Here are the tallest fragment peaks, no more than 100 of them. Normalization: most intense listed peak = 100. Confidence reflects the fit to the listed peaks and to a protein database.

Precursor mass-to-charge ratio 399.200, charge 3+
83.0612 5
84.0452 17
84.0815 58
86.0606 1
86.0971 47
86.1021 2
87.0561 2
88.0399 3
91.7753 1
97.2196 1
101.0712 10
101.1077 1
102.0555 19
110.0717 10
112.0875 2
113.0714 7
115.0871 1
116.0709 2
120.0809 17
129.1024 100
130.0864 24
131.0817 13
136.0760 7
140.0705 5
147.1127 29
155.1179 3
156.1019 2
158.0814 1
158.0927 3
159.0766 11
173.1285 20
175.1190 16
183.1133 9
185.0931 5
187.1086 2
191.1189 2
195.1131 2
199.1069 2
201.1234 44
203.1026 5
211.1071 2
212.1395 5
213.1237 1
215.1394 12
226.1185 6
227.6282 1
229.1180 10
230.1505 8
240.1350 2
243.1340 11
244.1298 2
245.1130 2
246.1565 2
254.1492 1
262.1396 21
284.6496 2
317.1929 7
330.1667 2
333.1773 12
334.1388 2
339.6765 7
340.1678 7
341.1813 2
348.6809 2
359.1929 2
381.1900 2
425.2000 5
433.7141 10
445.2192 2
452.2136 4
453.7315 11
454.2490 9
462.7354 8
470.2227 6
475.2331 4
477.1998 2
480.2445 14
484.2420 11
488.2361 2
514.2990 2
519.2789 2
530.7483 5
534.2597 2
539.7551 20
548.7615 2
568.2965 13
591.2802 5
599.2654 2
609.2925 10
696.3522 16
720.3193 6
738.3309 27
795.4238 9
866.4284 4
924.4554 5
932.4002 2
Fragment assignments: 147.1127 -> y1 +K; 262.1396 -> y2 +D; 333.1773 -> y3 +A; 480.2445 -> y4 +F; 609.2925 -> y5 +E; 738.3309 -> y6 +E; 866.4284 -> y7 +K; 433.7141 -> y7^2; 484.2420 -> y8^2 +T; 548.7615 -> y9^2 +E; 229.1180 -> b2 +VE; 330.1667 -> b3 +T; 129.1024 -> y1-H2O; 130.0864 -> y1-NH3; 244.1298 -> y2-H2O; 245.1130 -> y2-NH3; 591.2802 -> y5-H2O; 720.3193 -> y6-H2O; 425.2000 -> y7-NH3^2; 475.2331 -> y8-H2O^2; 539.7551 -> y9-H2O^2; 211.1071 -> b2-H2O; 201.1234 -> a2; 334.1388 -> int FAD; 341.1813 -> int ETK-H2O; 359.1929 -> int ETK; 477.1998 -> int EEFA; 488.2361 -> int ETKE; 534.2597 -> int KEEF; 84.0452 -> E-H2O immonium; 84.0815 -> K-NH3 immonium; 88.0399 -> D immonium; 101.1077 -> K immonium; 102.0555 -> E immonium; 120.0809 -> F immonium
Best hit: VETKEEFADK
Chance of being right: 99%
Theoretical neutral mass: 1194.5768 Da; Share of listed intensity explained: 57%; Backbone bonds with an ion: 9 of 9; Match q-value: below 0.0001; Protein: Uncharacterized protein (MXAN_1263, Q1DCV3); Organism: Myxococcus xanthus; Residues the ladder does not order: none

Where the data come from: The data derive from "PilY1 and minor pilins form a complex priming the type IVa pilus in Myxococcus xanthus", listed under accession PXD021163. Sample organism: Myxococcus xanthus DK 1622. The sample: strain: DK1622 derivative. Proteolytic enzyme: trypsin. The mass spectrometer used for acquisition was Q Exactive.